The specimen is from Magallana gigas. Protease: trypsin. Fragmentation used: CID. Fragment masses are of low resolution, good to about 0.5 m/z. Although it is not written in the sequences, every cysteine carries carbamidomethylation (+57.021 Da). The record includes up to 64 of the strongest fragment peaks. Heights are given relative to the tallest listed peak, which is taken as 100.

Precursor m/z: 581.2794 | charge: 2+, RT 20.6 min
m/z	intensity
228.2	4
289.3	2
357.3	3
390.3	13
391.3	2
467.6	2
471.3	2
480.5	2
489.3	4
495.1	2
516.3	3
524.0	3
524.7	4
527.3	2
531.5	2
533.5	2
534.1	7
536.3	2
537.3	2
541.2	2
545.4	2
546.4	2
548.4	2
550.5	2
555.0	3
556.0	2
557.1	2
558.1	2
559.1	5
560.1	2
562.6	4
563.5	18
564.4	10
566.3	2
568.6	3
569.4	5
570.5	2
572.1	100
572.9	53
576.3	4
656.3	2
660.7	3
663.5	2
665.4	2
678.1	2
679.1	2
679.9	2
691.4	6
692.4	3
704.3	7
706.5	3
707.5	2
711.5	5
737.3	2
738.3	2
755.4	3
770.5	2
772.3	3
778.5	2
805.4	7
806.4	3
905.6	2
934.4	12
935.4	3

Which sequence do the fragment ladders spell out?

Precursor m/z 581.2794, charge 2+, neutral mass 1160.544 Da.

The y ions, taken from the C-terminus, build up from water plus a proton (19.018):
y2 289.3: +270.3 = possibly N + R
y3 390.3: +101.0 = T
y4 489.3: +99.0 = V
y5 576.3: +87.0 = S
y6 691.4: +115.1 = D
y7 805.4: +114.0 = N
y8 934.4: +129.0 = E
How far from the last y ion to MH+? 227.2 = possibly A + R, or K/Q + V, or L/I + N

Start at 1.007 (a proton) and follow the b series from the N-terminus:
b2 228.2: +227.2 = possibly A + R, or K/Q + V, or L/I + N
b3 357.3: +129.1 = E
b? 772.3: +415.0 = a gap, left open
MH+ minus water minus the last b ion: 371.2 = a gap, left open

Partial sequence: <gap 227.2>ENDSVT<gap 270.3>.

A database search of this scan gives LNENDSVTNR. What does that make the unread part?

227.2: LN, 227.127 by calculation
270.3: NR, 270.144 by calculation
Total: 1160.542 Da calculated, 1160.544 Da from the precursor.

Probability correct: 0.99
Peak labels: b_2+ 228.2; y_2+ 289.3; b_3+ 357.3; y_3+ 390.3; y_3+ M+1 391.3; y_4+ 489.3; parent-H2O++ 572.1; y_5+ 576.3; y_6+ 691.4; y_6+ M+1 692.4; b_7-NH3+ 755.4; b_7+ 772.3; y_7+ 805.4; y_7+ M+1 806.4; y_8+ 934.4; y_8+ M+1 935.4